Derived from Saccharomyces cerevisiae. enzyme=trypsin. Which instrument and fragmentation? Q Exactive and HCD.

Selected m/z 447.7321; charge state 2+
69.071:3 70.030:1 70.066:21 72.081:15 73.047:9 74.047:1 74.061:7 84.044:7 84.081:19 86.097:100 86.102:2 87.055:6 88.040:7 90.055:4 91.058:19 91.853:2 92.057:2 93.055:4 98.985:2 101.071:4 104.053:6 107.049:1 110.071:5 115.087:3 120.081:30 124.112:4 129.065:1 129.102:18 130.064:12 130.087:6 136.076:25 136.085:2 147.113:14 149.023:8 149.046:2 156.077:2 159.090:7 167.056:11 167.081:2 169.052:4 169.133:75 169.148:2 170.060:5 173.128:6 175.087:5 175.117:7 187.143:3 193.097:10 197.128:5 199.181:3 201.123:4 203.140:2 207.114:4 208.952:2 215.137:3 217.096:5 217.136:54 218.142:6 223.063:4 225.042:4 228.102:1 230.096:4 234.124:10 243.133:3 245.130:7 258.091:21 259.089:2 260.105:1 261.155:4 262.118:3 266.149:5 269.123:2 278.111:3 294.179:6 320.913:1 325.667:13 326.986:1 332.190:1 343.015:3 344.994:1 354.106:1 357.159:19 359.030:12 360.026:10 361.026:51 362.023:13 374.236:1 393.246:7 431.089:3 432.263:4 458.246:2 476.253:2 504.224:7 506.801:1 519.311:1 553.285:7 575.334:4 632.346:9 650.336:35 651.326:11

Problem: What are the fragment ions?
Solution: 147.113 = y1; 294.179 = y2; 393.246 = y3; 553.285 = y4; 650.336 = y5; 325.667 = y5 2+; 245.130 = b2; 129.102 = y1-H2O; 130.087 = y1-NH3; 217.136 = a2; 357.159 = internal-PC[Carbamidomethyl]V; 504.224 = internal-PC[Carbamidomethyl]VF; 70.066 = immonium P; 72.081 = immonium V; 84.081 = immonium K-NH3; 86.097 = immonium L/I; 104.053 = immonium M; 120.081 = immonium F

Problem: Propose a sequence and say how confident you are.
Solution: IMPC[Carbamidomethyl]VFK
Probability correct: 0.95

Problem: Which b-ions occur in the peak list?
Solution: b2.

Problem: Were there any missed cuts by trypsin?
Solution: Zero.

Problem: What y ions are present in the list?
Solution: y1, y2, y3, y4 and y5.

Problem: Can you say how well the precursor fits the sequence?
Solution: Theoretical m/z 447.7324; mass error -0.7 ppm.